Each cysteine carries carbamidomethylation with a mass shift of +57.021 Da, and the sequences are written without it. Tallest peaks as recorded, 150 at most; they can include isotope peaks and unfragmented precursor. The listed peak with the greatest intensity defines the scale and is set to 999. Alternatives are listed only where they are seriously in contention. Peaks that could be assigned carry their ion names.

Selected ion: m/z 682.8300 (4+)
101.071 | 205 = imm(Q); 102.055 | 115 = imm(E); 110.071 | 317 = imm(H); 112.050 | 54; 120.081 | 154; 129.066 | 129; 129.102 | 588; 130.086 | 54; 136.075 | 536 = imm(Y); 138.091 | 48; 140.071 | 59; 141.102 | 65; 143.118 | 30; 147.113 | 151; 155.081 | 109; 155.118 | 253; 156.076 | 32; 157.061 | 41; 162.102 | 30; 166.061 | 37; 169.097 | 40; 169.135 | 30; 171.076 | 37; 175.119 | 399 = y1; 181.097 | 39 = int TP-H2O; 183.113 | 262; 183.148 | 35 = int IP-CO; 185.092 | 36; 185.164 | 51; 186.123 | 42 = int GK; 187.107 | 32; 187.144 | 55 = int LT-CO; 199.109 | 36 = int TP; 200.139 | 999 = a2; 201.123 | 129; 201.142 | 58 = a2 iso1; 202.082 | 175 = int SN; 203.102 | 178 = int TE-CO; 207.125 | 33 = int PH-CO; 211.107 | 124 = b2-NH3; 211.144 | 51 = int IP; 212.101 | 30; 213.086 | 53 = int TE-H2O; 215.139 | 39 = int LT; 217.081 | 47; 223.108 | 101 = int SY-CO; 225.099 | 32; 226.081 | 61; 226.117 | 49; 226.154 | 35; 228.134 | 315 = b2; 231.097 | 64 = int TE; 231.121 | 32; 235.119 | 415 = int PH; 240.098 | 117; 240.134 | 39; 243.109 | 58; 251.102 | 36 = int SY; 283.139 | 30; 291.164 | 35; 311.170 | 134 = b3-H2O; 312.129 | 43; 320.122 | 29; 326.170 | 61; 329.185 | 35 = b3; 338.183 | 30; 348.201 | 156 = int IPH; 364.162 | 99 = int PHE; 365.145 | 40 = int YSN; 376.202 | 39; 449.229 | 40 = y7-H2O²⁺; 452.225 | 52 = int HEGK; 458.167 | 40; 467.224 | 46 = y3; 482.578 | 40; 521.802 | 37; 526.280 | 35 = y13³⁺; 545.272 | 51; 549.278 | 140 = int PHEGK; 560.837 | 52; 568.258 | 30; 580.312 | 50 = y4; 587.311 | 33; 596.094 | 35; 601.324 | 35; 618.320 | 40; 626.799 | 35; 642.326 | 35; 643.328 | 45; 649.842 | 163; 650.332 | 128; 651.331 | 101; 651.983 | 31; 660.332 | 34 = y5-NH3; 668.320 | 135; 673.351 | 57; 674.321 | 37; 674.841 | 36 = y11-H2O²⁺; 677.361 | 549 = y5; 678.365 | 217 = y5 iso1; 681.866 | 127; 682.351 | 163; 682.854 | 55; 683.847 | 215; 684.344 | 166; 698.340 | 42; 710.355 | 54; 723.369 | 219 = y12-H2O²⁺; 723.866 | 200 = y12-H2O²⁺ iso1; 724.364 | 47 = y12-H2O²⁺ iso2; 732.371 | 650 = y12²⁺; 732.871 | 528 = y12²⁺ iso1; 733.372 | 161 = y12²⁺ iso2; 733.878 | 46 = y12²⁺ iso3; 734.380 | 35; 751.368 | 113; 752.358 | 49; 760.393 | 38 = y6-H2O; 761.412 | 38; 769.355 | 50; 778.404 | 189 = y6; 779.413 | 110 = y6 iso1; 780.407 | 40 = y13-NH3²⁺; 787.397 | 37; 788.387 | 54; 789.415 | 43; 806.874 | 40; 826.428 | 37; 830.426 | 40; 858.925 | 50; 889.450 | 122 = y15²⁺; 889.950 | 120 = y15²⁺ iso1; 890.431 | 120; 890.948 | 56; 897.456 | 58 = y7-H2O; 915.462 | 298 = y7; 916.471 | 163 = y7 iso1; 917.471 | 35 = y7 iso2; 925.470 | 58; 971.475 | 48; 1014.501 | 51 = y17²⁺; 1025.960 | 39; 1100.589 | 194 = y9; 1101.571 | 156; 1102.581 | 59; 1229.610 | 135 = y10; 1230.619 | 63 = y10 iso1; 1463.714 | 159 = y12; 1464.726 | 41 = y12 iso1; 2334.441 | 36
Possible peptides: {"NLTEQN[+0.9840]SYSNIPHEGKHTPLYER": "low", "NLTEQ[+0.9840]NSYSNIPHEGKHTPLYER": "very low", "NLTEQNSYSNIPHEGKHTPLYER at M+1": "very low"}
Measured neutral mass: 2727.291 Da

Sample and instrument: Organism: Homo sapiens. Sample details: material: primary fibroblasts; treatment: untreated control; extract: nuclear protein fraction; method: LC-MS/MS Q Exactive, data-dependent, label-free. Digestion of the proteins employed trypsin. Fragmentation | HCD.